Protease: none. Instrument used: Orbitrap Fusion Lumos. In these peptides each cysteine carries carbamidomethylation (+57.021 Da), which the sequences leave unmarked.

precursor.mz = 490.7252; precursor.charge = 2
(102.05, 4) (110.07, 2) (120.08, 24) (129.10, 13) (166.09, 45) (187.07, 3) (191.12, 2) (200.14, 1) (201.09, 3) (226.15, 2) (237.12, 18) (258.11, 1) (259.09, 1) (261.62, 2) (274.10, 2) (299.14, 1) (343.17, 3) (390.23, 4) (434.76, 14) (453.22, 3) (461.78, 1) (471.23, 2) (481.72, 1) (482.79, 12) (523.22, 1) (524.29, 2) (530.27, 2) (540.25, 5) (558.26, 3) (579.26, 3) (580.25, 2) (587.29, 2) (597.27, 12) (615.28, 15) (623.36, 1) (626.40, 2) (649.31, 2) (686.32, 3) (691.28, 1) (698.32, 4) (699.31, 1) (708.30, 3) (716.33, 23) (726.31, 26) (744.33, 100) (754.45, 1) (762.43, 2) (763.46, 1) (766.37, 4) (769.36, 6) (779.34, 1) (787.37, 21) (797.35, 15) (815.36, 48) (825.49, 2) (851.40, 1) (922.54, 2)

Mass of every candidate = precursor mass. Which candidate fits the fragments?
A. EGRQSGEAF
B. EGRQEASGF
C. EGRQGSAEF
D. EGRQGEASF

Select A (EGRQSGEAF).

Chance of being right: 99%
Labelled peaks:
ion	m/z
a1	102.05
immonium F	120.08
y1	166.09
b2	187.07
internal-EA	201.09
y2	237.12
internal-GEA	258.11
internal-SGE	274.10
b6-H2O++	299.14
b3	343.17
b4-H2O	453.22
b4	471.23
prec-H2O++	481.72
a5	530.27
b5-H2O	540.25
b5	558.26
a6	587.29
b6-H2O	597.27
b6	615.28
a7	716.33
b7-H2O	726.31
b7	744.33
a8	787.37
b8-H2O	797.35
b8	815.36
y8	851.40